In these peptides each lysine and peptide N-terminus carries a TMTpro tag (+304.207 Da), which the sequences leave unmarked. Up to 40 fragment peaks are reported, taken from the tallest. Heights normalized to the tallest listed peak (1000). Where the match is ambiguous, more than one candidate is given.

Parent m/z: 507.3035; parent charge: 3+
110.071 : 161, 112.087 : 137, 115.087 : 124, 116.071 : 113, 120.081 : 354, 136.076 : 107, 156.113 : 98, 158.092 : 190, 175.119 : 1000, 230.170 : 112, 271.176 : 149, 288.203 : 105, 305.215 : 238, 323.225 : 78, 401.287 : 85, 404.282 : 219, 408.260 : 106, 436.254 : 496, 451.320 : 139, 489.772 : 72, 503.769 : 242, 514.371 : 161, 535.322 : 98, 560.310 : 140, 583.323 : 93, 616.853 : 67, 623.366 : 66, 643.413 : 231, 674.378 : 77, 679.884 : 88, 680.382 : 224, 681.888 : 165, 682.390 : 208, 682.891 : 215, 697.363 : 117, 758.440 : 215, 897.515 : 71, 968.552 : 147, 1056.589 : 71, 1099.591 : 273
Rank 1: VMARDELILR
Confidence in the match: confident
Modifications: only the fixed ones
Calculated monoisotopic mass: 1518.8877 Da
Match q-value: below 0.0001
Peak annotations: 175.119 y1; 1099.591 y9-NH3; 503.769 b6^2+; 305.215 whole tag; 643.413 y5; 404.282 b1; 758.440 y6; 158.092 y1-NH3; 514.371 y4; 271.176 y2-NH3; 968.552 y8-NH3; 560.310 b7^2+; 112.087 Imm-R-NH3; 288.203 y2; 535.322 b2; 401.287 y3; 897.515 y7-NH3; 616.853 b8^2+

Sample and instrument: This sample is of Homo sapiens origin. Sample details: strain: LNCaP; material: nuclear lysate. The protease here was trypsin. MS2 spectra: HCD, acquired on Orbitrap Exploris 480.